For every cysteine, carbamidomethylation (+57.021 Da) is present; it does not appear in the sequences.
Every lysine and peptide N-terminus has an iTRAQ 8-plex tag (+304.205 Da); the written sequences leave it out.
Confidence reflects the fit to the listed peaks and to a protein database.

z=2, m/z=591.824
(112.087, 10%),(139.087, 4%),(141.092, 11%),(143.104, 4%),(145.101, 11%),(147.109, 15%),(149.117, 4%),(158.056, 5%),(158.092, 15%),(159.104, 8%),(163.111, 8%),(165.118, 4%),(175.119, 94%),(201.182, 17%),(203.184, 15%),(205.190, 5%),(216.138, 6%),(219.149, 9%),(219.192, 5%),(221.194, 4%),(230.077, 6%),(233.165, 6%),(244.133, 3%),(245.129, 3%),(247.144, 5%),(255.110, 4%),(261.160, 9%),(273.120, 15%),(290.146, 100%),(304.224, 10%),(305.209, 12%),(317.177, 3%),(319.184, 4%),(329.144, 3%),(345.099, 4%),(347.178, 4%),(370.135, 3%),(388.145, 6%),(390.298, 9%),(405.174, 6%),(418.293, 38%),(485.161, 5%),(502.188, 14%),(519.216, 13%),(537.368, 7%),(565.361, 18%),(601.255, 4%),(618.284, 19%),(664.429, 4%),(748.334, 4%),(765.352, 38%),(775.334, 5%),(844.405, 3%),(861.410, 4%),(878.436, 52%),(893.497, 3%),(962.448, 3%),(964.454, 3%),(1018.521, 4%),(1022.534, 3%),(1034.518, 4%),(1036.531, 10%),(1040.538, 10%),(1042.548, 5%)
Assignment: IFVNDDR (99%)
PTMs: only the fixed ones
Order not fixed by the main ion series: none
Peak assignments: y2 at 290.146, y1 at 175.119, b1 at 418.293, y6 at 765.352, y5 at 618.284, b2 at 565.361, y2-NH3 at 273.120, y1-NH3 at 158.092, y4-NH3 at 502.188, y4 at 519.216, imm R-NH3 at 112.087, a1 at 390.298, internal FV-CO at 219.149, a2 at 537.368, y3 at 405.174, internal ND at 230.077, y3-NH3 at 388.145, internal FV at 247.144, y6-NH3 at 748.334, y5-NH3 at 601.255, b3 at 664.429, b5 at 893.497, internal VND at 329.144

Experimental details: Sample from Capra hircus. The sample: strain: Anhui white goat; material: ovary; itraq mix: prepubertal and pubertal ovaries. Cleavage enzyme: trypsin. The mass spectrometer was Q Exactive HF.